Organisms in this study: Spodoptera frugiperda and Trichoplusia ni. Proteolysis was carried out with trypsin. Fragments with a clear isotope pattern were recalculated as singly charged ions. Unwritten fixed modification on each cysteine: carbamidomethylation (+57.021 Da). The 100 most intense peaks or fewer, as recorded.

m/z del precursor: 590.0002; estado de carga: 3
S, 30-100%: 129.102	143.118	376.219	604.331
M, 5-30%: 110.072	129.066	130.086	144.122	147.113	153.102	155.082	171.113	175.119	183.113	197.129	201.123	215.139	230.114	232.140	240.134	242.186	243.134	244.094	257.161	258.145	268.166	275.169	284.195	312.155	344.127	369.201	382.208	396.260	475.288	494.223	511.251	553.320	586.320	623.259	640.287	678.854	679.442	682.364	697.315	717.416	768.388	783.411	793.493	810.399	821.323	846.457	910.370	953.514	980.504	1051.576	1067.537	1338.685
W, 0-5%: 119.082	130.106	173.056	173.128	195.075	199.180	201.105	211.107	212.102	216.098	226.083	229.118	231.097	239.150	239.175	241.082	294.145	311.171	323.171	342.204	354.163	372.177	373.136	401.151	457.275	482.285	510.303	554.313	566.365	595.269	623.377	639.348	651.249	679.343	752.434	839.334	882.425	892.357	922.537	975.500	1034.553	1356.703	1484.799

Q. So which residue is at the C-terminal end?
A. Lysine, written K.

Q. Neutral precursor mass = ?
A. In daltons, 1766.979, from (m/z − 1.00728) × 3.

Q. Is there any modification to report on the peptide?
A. None.

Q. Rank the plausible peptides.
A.
#1 GLLKPGLNEEIEVTQK, 99%

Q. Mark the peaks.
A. 147.113 y1 | 275.169 y2 | 376.219 y3 | 475.288 y4 | 604.331 y5 | 717.416 y6 | 846.457 y7 | 975.500 y8 | 1356.703 y12 | 678.854 y12++ | 1484.799 y13 | 171.113 b2 | 284.195 b3 | 566.365 b6 | 793.493 b8 | 922.537 b9 | 1051.576 b10 | 129.102 y1-H2O | 130.086 y1-NH3 | 257.161 y2-H2O | 258.145 y2-NH3 | 457.275 y4-H2O | 586.320 y5-H2O | 1338.685 y12-H2O | 153.102 b2-H2O | 1034.553 b10-NH3 | 143.118 a2 | 155.082 PG internal | 173.128 VT-CO internal | 183.113 VT-H2O internal | 201.123 VT internal | 211.107 EV-H2O internal | 212.102 TQ-H2O internal | 215.139 EI-CO internal | 216.098 NE-CO internal | 226.083 NE-H2O internal | 229.118 EV internal | 230.114 TQ internal | 242.186 LK internal | 243.134 EI internal | 244.094 NE internal | 268.166 PGL internal | 342.204 IEV internal | 354.163 EEI-H2O internal | 372.177 EEI internal | 373.136 NEE internal | 382.208 PGLN internal | 396.260 LKPG internal | 511.251 PGLNE internal | 130.106 y1-H2O isotope | 144.122 a2 isotope

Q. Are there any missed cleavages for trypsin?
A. No site was missed.

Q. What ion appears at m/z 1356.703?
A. The peak at m/z 1356.703 is assigned to y12, which represents the last 12 residues (PGLNEEIEVTQK), charge 1+.

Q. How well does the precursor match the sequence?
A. The theoretical m/z is 589.9999, which gives an error of +0.5 ppm.